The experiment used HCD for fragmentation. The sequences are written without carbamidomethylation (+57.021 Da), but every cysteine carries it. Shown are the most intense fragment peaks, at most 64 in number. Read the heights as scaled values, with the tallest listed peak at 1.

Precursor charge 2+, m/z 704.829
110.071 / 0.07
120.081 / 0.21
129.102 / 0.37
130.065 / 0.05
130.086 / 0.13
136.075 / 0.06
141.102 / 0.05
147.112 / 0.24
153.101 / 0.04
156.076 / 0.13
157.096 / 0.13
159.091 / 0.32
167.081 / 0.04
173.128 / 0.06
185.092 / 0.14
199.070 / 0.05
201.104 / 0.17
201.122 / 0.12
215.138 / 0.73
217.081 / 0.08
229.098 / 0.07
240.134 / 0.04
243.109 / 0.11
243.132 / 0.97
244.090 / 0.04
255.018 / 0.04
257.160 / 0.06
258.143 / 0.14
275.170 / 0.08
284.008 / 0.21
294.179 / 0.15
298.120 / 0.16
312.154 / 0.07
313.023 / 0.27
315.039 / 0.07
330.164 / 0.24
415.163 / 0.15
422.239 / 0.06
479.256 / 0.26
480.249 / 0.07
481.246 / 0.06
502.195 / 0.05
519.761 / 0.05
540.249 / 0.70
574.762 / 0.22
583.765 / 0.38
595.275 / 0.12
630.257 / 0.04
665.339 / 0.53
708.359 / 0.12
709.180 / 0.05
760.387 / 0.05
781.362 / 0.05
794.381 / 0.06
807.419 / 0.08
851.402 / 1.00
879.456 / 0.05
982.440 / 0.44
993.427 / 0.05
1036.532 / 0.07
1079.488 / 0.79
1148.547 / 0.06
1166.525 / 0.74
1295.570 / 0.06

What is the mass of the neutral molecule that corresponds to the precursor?
It comes to 1407.643 Da, via (m/z − 1.00728) × 2.

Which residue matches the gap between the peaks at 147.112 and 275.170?
The step is 128.058; glutamine (Q) has residue mass 128.059 and matches it.

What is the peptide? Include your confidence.
LESPMGEWGFQK, 0.99

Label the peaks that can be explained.
147.112 y1
275.170 y2
422.239 y3
479.256 y4
665.339 y5
794.381 y6
851.402 y7
982.440 y8
1079.488 y9
540.249 y9(2+)
1166.525 y10
583.765 y10(2+)
1295.570 y11
243.132 b2
330.164 b3
129.102 y1-18
130.086 y1-17
257.160 y2-18
258.143 y2-17
574.762 y10-18(2+)
312.154 b3-18
215.138 a2
157.096 int SP-28
167.081 int SP-18
185.092 int SP
199.070 int ES-18
201.104 int PM-28
217.081 int ES
229.098 int PM
415.163 int PMGE
120.081 immonium F
159.091 immonium W

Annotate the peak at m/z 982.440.
The peak at m/z 982.440 comes from y8, that is, the last 8 residues (MGEWGFQK), charge 1+.

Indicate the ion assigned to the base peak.
Assignment for m/z 851.402: y7, i.e. the last 7 residues (GEWGFQK), charge 1+.

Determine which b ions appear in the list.
b2 and b3.